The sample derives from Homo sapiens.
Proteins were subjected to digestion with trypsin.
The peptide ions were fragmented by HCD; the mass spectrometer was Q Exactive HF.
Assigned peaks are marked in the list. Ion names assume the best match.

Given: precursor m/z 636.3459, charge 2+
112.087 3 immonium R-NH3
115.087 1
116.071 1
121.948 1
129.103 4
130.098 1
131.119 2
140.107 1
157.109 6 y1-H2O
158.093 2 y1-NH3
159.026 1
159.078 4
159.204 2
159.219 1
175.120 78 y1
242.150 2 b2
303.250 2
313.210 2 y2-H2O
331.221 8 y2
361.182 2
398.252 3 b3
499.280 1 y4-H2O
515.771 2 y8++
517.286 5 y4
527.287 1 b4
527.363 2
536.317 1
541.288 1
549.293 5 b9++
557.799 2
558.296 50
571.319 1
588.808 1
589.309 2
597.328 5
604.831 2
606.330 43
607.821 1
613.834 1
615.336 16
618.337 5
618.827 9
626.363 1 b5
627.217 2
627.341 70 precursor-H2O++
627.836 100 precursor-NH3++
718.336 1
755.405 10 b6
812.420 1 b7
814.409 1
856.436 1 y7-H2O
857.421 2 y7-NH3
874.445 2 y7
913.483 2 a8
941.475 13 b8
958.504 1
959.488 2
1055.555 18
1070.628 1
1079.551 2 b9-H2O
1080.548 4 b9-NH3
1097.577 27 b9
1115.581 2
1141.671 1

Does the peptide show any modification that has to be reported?
None to report.

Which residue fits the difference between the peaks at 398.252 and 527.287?
For a gap of 129.035, the match is glutamate (E), with residue mass 129.043.

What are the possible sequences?
LQREVEGERR - 99%

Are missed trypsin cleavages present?
Uncut after R3 and R9; total 2.

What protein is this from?
Isoform 2 of Tropomyosin alpha-3 chain (TPM3, P06753-2), residues 31 to 40 (not unique: other genes encoding it, 1).

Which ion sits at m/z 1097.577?
m/z 1097.577 is labelled b9, which refers to the first 9 residues (LQREVEGER), charge 1+.

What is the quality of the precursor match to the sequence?
The calculated value is m/z 636.3444, and the resulting error is +2.4 ppm.